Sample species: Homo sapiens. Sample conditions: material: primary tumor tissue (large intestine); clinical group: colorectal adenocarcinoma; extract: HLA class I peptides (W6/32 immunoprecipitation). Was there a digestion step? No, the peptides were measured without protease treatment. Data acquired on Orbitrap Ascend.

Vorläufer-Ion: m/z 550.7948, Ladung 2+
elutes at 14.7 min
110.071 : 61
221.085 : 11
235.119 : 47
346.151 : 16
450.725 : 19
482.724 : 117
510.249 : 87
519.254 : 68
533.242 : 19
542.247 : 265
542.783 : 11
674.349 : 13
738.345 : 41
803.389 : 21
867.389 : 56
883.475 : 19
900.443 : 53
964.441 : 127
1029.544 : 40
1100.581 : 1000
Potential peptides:
1) RELEQARQA: weak, 60%
Precursor neutral mass: 1099.575 Da
Peak labels:
- b7, 883.475
- parent, 1100.581